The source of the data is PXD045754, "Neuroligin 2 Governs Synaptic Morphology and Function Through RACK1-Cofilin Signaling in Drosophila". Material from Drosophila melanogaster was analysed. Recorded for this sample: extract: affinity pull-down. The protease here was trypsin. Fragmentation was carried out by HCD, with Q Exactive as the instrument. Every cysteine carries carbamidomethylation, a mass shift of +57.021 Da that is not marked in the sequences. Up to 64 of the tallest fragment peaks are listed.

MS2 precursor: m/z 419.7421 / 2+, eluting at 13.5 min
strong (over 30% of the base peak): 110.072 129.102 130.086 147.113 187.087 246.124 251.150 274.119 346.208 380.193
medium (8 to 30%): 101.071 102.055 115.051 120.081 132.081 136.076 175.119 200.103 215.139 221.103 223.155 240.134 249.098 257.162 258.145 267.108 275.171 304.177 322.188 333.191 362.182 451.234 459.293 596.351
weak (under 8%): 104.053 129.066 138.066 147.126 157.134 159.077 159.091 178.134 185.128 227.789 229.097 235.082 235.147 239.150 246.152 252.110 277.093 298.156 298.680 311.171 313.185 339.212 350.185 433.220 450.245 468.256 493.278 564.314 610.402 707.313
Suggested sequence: LEHLAQK
Estimated confidence: 0.99
Also possible: nothing close
Formula: C37H63N11O11; Mass error: -1.4 ppm; Bond coverage: 5 of 6; Source protein: Alpha-actinin, sarcomeric (Actn, P18091); Residues: 424-430; Order not fixed by the main ion series: L1-E2
Interpreted peaks:
  101.071 imm Q
  102.055 imm E
  110.072 imm H
  129.102 y_1-H2O
  130.086 y_1-NH3
  147.113 y_1
  215.139 a_2
  257.162 y_2-H2O
  258.145 y_2-NH3
  275.171 y_2
  298.680 y_5++
  313.185 int. LAQ
  322.188 int. HLA
  346.208 y_3
  362.182 b_3-H2O
  380.193 b_3
  450.245 int. HLAQ
  459.293 y_4
  493.278 b_4
  564.314 b_5
  596.351 y_5